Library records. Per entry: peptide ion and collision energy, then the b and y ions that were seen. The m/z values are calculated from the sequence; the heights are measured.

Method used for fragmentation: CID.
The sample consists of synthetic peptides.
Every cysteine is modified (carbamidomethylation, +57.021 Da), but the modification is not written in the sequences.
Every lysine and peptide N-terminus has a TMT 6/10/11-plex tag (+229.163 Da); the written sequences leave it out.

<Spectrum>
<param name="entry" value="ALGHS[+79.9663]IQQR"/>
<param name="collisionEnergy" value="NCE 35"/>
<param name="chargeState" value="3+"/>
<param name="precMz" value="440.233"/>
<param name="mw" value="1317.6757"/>
<Mz>175.12 272.66 301.21 303.18 304.69 356.16 388.19 414.29 424.69 431.24 444.73 453.20 471.31 508.76 509.75 544.32 572.79 608.37 711.32</Mz>
<int>21 12 7 22 92 5 45 71 100 87 2 9 87 41 7 43 28 9 37</int>
<ion>"y1" "y4 2+" "b1" "y2" "b4 2+" "y5 2+" "b5 2+" "b2" "y6 2+" "y3" "b6 2+" "y7 2+" "b3" "b7 2+" "y8 2+" "y4" "b8 2+" "b4" "y5"</ion>
</Spectrum>

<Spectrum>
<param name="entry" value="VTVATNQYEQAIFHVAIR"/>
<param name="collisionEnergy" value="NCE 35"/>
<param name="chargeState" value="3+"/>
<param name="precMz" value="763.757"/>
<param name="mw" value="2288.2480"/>
<Mz>288.20 298.19 329.24 359.24 371.72 428.26 430.29 458.31 463.78 527.81 529.35 592.33 595.37 600.39 673.86 701.44 737.89 742.44 794.92 815.48 845.44 855.52 880.96 916.48 926.56 930.49 943.54 966.01 981.02 1001.53 1054.62 1058.08 1106.60 1183.66 1235.65 1346.72 1363.71 1434.74 1547.83 1694.90</Mz>
<int>3 9 6 18 6 5 8 27 15 5 24 10 44 43 18 28 6 100 3 23 4 70 9 32 47 4 49 35 5 28 30 14 16 24 15 6 3 5 4 3</int>
<ion>"y2" "y5 2+" "b1" "y3" "y6 2+" "y7 2+" "b2" "y4" "y8 2+" "y9 2+" "b3" "y10 2+" "y5" "b4" "y11 2+" "b5" "y12 2+" "y6" "y13 2+" "b6" "y14 2+" "y7" "y15 2+" "b14 2+" "y8" "y16 2+" "b7" "b15 2+" "y17 2+" "b16 2+" "y9" "b17 2+" "b8" "y10" "b9" "y11" "b10" "b11" "b12" "b13"</ion>
</Spectrum>

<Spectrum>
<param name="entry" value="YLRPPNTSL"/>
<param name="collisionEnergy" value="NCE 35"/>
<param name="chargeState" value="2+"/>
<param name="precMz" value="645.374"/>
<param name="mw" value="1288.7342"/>
<Mz>392.72 393.23 485.79 506.32 531.28 536.31 579.83 628.33 662.42 784.43 897.52</Mz>
<int>8 38 19 38 8 23 58 100 35 19 38</int>
<ion>"y7 2+" "b1" "b6 2+" "b2" "y5" "b7 2+" "b8 2+" "y6" "b3" "y7" "y8"</ion>
</Spectrum>

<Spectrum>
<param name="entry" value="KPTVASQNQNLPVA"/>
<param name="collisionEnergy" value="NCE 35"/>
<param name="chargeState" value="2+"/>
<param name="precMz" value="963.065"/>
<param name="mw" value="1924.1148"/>
<Mz>587.43 642.89 706.92 755.40 763.94 820.48 869.01 884.60 918.54 1042.67 1170.72 1284.77 1338.70 1412.83 1526.87 1639.95</Mz>
<int>7 2 6 3 39 100 4 3 16 1 2 1 2 1 1 5</int>
<ion>"b1" "b8 2+" "b9 2+" "y7" "b10 2+" "b11 2+" "b12 2+" "b4" "b13 2+" "b6" "b7" "b8" "y13" "b9" "b10" "b11"</ion>
</Spectrum>

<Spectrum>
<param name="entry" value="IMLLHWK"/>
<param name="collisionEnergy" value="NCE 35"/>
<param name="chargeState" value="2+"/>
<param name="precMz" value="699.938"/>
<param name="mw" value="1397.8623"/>
<Mz>343.25 376.28 474.29 528.81 562.36 587.38 812.50 837.52 925.58 1023.60 1056.62</Mz>
<int>15 29 29 4 55 100 20 23 11 7 19</int>
<ion>"b1" "y1" "b2" "y6 2+" "y2" "b3" "y4" "b5" "y5" "b6" "y6"</ion>
</Spectrum>